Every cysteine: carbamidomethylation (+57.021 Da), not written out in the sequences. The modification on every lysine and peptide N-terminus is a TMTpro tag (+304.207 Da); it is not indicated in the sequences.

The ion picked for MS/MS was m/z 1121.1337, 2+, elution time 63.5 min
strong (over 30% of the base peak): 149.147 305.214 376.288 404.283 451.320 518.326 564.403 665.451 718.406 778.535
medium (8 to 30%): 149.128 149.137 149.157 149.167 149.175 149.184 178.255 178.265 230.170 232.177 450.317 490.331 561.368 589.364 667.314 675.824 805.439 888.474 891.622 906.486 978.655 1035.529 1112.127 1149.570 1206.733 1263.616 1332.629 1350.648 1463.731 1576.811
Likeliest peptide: VNAESTENNSLLTIK
Match confidence: 99%
Formula: C84[13C]14H167N21[15N]4O33
Calculated mass: 2240.2509 Da
Error: +0.9 ppm
Explained intensity: 73%
Backbone bonds with an ion: 14 of 14
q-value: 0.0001
Order not shown by the fragments: none
Fragment matches: 451.320 is y1; 564.403 is y2; 665.451 is y3; 778.535 is y4; 891.622 is y5; 978.655 is y6; 1206.733 is y8; 404.283 is b1; 518.326 is b2; 589.364 is b3; 718.406 is b4; 805.439 is b5; 906.486 is b6; 1035.529 is b7; 1149.570 is b8; 1263.616 is b9; 1350.648 is b10; 1463.731 is b11; 1576.811 is b12; 888.474 is b6-H2O; 1332.629 is b10-H2O; 376.288 is a1; 490.331 is a2; 561.368 is a3; 1112.127 is parent-H2O 2+; 305.214 is tag ion

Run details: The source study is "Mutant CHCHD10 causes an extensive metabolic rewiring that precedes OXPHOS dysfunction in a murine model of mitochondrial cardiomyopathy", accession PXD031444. In terms of species, the sample is from Mus musculus. Recorded for this sample: material: heart. Digestion: trypsin. Instrument: Orbitrap Fusion Lumos; fragmentation: HCD.